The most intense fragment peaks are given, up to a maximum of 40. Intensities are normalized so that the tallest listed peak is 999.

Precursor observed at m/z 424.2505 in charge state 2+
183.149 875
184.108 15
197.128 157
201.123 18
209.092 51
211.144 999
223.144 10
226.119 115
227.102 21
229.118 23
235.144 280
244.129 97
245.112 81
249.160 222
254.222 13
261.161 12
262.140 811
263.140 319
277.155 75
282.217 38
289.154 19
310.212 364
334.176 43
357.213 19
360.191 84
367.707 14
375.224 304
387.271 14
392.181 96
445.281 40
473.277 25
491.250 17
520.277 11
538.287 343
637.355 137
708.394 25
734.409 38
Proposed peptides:
- [+26.0157]-LAVYIDK 0.90
PTMs: an acetaldehyde adduct on the N-terminus
Backbone bonds with an ion: 5 of 6
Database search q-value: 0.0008
Protein match: Lamin-B1 (LMNB1, P20700)
Residues: 43-49
Taxon: Homo sapiens
Precursor neutral mass: 846.486 Da
Annotated peaks: 211.144 is b2 | 183.149 is a2 | 262.140 is y2 | 310.212 is b3 | 538.287 is y4 | 263.140 is internal VY | 375.224 is y3 | 235.144 is internal VY-CO | 249.160 is internal YI-CO | 637.355 is y5 | 244.129 is y2-H2O | 392.181 is internal YID | 245.112 is y2-NH3 | 277.155 is internal YI | 334.176 is internal AVY | 445.281 is a4 | 282.217 is a3 | 473.277 is b4 | 708.394 is y6 | 229.118 is internal ID | 357.213 is y3-H2O | 201.123 is internal ID-CO | 491.250 is internal VYID | 520.277 is y4-H2O

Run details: Protease used: trypsin. These are HCD spectra acquired on Q Exactive.